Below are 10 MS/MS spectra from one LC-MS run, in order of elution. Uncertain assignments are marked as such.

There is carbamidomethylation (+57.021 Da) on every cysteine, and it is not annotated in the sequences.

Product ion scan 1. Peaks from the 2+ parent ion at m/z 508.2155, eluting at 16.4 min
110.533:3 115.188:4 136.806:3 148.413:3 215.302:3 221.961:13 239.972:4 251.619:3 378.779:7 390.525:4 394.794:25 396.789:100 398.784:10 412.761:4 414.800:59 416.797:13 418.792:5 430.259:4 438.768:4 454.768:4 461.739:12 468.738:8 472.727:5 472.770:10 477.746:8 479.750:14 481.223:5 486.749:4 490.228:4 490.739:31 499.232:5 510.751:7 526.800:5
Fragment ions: nothing assigned
Top candidate: unidentified

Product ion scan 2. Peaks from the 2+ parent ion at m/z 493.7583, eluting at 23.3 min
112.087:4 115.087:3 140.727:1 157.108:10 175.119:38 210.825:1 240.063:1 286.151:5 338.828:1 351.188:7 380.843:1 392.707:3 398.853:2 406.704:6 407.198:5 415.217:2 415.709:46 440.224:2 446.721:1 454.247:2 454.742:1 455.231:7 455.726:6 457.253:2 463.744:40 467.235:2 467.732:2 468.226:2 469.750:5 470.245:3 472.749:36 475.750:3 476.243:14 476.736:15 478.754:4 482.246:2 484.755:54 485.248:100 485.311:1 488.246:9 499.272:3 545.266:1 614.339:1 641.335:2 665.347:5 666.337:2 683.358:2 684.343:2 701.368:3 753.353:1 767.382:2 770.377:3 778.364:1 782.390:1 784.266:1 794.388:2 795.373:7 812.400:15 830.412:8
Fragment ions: 175.119 = y1, 488.246 = y4, 701.368 = y6, 351.188 = y6^2, 830.412 = y7, 415.709 = y7^2, 286.151 = b2, 499.272 = b4, 683.358 = b6, 812.400 = b7, 406.704 = b7^2, 157.108 = y1-H2O, 684.343 = y6-NH3, 407.198 = y7-NH3^2, 482.246 = b4-NH3, 665.347 = b6-H2O, 666.337 = b6-NH3, 794.388 = b7-H2O, 795.373 = b7-NH3, 484.755 = parent-H2O^2, 485.248 = parent-NH3^2, 440.224 = internal-EGRP, 112.087 = imm. R-NH3
Top candidate: REGRPSER, probability 65% / another sequence or form, probability 35%

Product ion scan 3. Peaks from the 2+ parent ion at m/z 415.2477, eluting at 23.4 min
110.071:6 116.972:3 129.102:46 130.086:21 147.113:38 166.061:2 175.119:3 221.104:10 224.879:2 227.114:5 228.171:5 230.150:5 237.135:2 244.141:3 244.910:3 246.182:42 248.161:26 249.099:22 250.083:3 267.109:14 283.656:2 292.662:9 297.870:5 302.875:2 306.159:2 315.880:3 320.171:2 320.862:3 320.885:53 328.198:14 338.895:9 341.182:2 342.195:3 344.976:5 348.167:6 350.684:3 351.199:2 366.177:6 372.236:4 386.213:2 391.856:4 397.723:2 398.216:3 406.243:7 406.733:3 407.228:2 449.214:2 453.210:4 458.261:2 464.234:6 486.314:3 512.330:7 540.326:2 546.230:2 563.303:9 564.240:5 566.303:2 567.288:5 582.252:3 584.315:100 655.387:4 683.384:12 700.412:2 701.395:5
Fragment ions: 147.113 = y1, 246.182 = y2, 458.261 = y4, 244.141 = b2, 372.236 = b3, 584.315 = b5, 292.662 = b5^2, 683.384 = b6, 342.195 = b6^2, 129.102 = y1-H2O, 130.086 = y1-NH3, 228.171 = y2-H2O, 227.114 = b2-NH3, 566.303 = b5-H2O, 567.288 = b5-NH3, 283.656 = b5-H2O^2, 655.387 = a6, 406.243 = parent-H2O^2, 406.733 = parent-NH3^2, 341.182 = internal-KPD
Top candidate: SRKPDVK, probability 55% / another sequence or form, probability 45%

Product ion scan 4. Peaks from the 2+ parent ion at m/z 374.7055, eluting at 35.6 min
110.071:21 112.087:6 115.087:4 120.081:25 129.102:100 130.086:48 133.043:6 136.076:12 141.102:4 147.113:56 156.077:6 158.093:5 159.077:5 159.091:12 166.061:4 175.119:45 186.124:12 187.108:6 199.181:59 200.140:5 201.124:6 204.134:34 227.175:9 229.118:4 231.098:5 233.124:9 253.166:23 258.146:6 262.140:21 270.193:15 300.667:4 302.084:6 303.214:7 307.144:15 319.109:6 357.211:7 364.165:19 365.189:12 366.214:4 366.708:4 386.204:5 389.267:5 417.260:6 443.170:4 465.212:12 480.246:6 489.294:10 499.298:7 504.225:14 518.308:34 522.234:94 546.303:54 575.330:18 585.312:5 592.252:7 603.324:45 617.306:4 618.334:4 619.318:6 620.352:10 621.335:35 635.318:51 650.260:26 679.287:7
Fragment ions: nothing assigned
Top candidate: none found

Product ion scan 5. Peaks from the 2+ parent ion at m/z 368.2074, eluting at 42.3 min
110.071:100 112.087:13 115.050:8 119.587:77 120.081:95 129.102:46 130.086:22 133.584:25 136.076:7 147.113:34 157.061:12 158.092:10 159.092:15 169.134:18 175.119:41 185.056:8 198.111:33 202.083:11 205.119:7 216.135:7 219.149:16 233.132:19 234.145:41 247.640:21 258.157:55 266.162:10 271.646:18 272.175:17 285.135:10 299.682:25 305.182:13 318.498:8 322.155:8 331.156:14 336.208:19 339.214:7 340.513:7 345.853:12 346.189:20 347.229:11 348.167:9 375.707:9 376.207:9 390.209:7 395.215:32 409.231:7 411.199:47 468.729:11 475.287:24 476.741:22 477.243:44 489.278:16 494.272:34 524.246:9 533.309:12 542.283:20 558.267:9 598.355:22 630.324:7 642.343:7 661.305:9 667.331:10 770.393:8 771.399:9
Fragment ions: 147.113 = y1, 305.182 = y3, 475.287 = y5, 129.102 = y1-H2O, 130.086 = y1-NH3, 233.132 = a2, 336.208 = parent-CH4SO^2
Top candidate: M[Oxidation]IGLSAK, probability 40% / another sequence or form, probability 60%

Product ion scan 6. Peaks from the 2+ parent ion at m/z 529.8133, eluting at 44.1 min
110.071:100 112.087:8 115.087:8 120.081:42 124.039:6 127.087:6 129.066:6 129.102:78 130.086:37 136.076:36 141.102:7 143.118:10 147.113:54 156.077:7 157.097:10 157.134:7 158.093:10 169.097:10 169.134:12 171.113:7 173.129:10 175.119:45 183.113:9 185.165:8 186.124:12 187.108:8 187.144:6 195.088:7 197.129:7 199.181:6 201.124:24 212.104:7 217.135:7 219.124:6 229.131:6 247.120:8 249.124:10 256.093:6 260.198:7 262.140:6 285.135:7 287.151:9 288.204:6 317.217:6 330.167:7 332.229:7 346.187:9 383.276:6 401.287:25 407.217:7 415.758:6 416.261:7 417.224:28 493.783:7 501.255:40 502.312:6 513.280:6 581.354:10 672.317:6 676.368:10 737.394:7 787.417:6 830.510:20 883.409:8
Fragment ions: nothing assigned
Top candidate: no peptide assigned

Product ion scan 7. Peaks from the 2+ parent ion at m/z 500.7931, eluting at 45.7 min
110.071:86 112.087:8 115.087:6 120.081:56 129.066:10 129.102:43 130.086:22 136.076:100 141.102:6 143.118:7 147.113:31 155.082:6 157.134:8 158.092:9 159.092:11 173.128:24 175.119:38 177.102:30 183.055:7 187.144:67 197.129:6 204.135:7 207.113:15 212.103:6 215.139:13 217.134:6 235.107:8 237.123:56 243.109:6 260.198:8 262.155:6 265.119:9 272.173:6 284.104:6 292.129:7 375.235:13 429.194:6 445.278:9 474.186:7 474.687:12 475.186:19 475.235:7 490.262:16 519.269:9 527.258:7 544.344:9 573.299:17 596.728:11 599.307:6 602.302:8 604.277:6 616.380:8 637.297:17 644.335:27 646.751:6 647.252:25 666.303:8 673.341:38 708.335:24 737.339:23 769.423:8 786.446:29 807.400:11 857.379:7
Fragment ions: 147.113 = y1, 260.198 = y2, 445.278 = y4, 544.344 = y5, 786.446 = y7, 215.139 = b2, 129.102 = y1-H2O, 130.086 = y1-NH3, 769.423 = y7-NH3, 197.129 = b2-H2O, 187.144 = a2
Top candidate: TLNQVNALK, probability 85% / another sequence or form, probability 15%
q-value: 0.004

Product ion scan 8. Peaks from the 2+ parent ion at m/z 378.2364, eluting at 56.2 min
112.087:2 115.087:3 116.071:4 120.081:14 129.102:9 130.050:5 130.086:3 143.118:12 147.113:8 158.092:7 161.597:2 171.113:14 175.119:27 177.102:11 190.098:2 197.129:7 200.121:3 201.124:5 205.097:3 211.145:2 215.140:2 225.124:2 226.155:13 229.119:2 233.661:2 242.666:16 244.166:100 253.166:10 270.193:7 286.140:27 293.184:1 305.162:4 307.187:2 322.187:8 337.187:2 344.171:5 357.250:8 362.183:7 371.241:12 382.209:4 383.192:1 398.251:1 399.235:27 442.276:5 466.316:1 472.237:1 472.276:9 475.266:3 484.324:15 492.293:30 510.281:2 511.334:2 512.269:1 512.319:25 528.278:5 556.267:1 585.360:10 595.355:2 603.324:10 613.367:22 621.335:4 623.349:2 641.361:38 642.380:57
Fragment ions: 147.113 = y1, 244.166 = y2, 357.250 = y3, 472.276 = y4, 585.360 = y5, 293.184 = y5^2, 642.380 = y6, 171.113 = b2, 129.102 = y1-H2O, 130.086 = y1-NH3, 226.155 = y2-H2O, 143.118 = a2, 286.140 = internal-GLD
Top candidate: LGLDIPK, probability 98%
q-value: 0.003
Probably co-isolated: LRELELGFR, 3+, precursor 378.22. Ions: 175.119 = y1, 270.193 = b2, 322.187 = y2, 399.235 = b3, 492.293 = y4, 512.319 = b4, 621.335 = y5, 641.361 = b5

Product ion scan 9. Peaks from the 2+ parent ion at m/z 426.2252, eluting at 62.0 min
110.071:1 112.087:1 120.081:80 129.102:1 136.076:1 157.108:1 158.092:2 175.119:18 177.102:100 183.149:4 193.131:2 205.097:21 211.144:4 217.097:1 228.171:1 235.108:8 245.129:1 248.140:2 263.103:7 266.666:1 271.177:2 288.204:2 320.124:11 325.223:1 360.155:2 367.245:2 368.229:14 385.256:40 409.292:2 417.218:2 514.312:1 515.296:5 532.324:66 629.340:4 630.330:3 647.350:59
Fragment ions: 175.119 = y1, 288.204 = y2, 385.256 = y3, 532.324 = y4, 266.666 = y4^2, 647.350 = y5, 205.097 = b2, 320.124 = b3, 157.108 = y1-H2O, 158.092 = y1-NH3, 271.177 = y2-NH3, 367.245 = y3-H2O, 368.229 = y3-NH3, 514.312 = y4-H2O, 515.296 = y4-NH3, 629.340 = y5-H2O, 630.330 = y5-NH3, 177.102 = a2, 417.218 = parent-H2O^2, 183.149 = internal-PL-CO, 211.144 = internal-PL, 235.108 = internal-FD-CO, 245.129 = internal-FP, 263.103 = internal-FD, 360.155 = internal-DFP, 112.087 = imm. R-NH3, 120.081 = imm. F
Top candidate: GFDFPLR, probability 95%
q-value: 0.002

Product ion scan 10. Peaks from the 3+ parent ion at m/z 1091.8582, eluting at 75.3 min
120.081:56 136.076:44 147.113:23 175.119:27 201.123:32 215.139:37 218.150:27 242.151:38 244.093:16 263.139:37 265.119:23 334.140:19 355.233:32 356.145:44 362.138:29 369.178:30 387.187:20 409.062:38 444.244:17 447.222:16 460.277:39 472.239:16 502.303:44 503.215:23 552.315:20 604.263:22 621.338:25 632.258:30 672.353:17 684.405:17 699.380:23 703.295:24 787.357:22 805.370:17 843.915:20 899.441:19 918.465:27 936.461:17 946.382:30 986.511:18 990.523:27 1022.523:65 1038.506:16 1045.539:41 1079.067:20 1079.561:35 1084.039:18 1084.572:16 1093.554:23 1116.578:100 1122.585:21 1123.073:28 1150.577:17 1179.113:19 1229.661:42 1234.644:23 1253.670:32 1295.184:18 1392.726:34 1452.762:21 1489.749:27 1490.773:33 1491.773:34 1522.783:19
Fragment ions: 147.113 = y1, 218.150 = y2, 460.277 = y4, 1045.539 = y9, 1116.578 = y10, 1229.661 = y11, 1392.726 = y12, 265.119 = b2, 936.461 = b8, 201.123 = y2-NH3, 334.140 = b3-H2O, 447.222 = b4-H2O, 805.370 = b7-H2O, 356.145 = internal-PEE, 472.239 = internal-IQTE, 503.215 = internal-PEEF, 632.258 = internal-PEEFE, 703.295 = internal-PEEFEA, 120.081 = imm. F, 136.076 = imm. Y
Top candidate: TYSIQTEIPEEFEANEYIADEELVELAK, probability 90%
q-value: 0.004

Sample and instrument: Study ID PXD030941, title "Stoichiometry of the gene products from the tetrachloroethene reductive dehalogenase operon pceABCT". Biological source: Dehalobacter restrictus. Proteolysis was carried out with trypsin. Tandem mass spectra were obtained on Orbitrap Exploris 480 by means of HCD fragmentation.